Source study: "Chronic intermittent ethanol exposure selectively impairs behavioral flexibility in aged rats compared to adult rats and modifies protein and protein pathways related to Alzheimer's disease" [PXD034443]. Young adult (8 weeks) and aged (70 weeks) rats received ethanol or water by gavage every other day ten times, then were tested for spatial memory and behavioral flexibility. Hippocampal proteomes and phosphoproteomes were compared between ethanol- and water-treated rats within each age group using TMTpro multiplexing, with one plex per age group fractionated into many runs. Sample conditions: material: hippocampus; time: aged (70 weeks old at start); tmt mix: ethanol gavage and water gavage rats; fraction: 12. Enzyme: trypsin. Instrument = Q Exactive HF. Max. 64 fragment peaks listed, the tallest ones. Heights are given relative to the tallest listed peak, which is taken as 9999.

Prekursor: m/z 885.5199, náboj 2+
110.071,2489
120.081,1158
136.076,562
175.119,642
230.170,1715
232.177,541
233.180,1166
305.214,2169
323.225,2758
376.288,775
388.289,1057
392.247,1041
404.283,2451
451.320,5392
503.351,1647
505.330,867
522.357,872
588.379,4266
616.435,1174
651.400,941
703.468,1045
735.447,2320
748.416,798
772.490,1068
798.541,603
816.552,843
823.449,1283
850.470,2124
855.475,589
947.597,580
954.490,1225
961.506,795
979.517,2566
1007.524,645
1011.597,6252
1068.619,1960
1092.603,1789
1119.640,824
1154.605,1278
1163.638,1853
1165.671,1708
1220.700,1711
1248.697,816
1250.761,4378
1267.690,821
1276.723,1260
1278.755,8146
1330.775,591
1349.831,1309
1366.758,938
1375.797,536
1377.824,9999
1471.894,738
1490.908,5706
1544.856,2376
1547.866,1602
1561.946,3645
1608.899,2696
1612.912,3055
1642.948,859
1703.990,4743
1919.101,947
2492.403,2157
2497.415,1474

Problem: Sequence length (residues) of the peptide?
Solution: Residue count: 11.

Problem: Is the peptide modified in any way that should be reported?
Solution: Yes. Mods: a TMTpro tag on the N-terminus and a TMTpro tag on K11.

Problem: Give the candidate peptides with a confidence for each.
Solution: [TMTpro]-VVLSLMGDEAK[TMTpro] - very strong

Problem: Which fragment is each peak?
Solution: 451.320 y1, 522.357 y2, 651.400 y3, 823.449 y5, 954.490 y6, 1154.605 y8, 1267.690 y9, 1366.758 y10, 404.283 b1, 503.351 b2, 616.435 b3, 703.468 b4, 816.552 b5, 947.597 b6, 1119.640 b8, 505.330 y2-NH3, 748.416 y4-H2O, 798.541 b5-H2O, 376.288 a1, 305.214 intact tag